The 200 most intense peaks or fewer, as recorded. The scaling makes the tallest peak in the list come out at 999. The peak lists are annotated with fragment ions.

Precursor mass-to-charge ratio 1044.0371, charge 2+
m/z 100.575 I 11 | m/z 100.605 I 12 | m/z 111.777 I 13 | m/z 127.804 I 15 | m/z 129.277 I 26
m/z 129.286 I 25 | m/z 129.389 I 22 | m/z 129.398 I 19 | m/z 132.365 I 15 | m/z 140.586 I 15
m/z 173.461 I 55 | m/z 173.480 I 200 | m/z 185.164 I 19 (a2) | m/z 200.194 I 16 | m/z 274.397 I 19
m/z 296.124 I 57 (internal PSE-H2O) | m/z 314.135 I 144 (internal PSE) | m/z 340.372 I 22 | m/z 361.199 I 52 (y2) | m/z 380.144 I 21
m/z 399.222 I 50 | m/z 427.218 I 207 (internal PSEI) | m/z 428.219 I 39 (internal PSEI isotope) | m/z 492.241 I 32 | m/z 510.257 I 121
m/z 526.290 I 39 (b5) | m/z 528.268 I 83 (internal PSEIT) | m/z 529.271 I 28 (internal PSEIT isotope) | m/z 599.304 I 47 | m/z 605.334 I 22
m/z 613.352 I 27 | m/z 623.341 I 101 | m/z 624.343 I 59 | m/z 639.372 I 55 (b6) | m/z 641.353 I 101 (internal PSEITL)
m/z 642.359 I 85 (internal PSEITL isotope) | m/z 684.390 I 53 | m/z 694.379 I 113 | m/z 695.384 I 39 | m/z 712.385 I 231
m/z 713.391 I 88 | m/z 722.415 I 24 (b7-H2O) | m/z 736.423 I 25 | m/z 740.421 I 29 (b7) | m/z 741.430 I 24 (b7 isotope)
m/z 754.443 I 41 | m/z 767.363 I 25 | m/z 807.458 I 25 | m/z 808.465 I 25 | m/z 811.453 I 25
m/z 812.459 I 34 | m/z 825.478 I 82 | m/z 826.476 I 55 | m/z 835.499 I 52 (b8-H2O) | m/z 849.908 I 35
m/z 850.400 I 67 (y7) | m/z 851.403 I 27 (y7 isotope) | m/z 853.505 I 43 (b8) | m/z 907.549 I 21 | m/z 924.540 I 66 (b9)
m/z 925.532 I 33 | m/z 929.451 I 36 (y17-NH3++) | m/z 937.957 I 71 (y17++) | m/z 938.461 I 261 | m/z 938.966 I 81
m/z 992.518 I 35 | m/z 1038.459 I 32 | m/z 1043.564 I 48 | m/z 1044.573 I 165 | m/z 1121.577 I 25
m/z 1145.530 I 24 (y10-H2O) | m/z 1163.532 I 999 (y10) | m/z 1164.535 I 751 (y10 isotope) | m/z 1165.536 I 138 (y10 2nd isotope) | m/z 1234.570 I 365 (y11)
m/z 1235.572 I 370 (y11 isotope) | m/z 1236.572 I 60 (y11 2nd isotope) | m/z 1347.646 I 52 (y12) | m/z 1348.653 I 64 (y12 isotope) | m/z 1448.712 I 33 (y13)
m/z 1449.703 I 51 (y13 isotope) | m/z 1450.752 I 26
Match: LVPSEITLAPSESTATEWR - 0.90
Modified residues: none
Theoretical neutral mass: 2086.0582 Da
Intensity explained: 62%
Backbone bonds with an ion: 8 of 18
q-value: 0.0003
Organism: Schizosaccharomyces japonicus

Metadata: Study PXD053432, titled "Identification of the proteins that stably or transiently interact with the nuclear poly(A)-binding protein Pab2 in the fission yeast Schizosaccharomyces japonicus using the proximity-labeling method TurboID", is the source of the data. Species: Schizosaccharomyces japonicus. The sample: material: vegetative cells; genotype: Pab2-TurboID fusion; treatment: bait: Pab2-TurboID proximity labeling; extract: streptavidin enrichment of biotinylated proteins. enzyme=trypsin. How were the spectra acquired? On Orbitrap Fusion, using HCD.